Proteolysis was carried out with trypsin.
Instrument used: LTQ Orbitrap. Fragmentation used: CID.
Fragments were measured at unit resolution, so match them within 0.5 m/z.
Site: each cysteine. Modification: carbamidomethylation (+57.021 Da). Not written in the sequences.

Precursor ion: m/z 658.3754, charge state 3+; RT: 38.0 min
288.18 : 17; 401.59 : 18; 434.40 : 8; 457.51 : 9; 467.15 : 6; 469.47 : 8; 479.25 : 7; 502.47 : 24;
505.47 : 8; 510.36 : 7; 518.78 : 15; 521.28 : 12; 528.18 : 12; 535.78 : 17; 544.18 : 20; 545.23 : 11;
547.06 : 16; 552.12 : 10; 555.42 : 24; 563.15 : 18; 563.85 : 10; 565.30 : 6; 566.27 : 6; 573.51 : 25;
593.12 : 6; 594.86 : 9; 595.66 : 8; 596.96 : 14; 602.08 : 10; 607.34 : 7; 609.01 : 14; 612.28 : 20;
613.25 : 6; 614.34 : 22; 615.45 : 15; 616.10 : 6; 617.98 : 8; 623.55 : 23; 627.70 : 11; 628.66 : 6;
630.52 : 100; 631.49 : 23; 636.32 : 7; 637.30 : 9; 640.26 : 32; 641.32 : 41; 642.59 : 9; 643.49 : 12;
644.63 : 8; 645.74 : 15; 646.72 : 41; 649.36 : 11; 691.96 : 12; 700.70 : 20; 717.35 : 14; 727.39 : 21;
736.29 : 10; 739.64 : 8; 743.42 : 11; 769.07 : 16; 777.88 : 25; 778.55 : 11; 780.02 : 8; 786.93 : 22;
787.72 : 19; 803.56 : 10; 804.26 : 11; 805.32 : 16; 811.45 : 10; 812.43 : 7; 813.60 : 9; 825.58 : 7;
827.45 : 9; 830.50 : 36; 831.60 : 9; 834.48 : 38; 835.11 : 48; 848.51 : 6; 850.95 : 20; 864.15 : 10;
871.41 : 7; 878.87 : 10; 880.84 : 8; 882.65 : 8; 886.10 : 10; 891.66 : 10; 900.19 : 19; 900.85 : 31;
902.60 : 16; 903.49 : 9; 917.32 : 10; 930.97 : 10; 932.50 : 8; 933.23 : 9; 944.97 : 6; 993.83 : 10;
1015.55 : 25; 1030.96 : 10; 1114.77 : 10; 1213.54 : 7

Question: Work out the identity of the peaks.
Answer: y(2) +LR (288.18) | y(3) +L (401.59) | y(4) +T (502.47) | y(5) +A (573.51) | y(6) +G (630.52) | y(8) +SL (830.50) | y(20)++ (930.97) | b(7) (641.32) | b(14)++ (616.10) | b(18)++ (786.93) | b(20)++ +LL (900.19) | y(8)-NH3 (813.60) | b(6)-H2O (510.36) | b(19)-H2O++ (834.48) | y(13)++ or b(7)-H2O (623.55) | y(6) iso1 (631.49) | y(8) iso1 (831.60)

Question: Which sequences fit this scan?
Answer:
* IAASQGLSGTGSLSLGATLLR	0.99

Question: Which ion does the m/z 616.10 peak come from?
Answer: The ion b(14)++ gives the peak at m/z 616.10; it corresponds to the first 14 residues (IAASQGLSGTGSLS), charge 2+.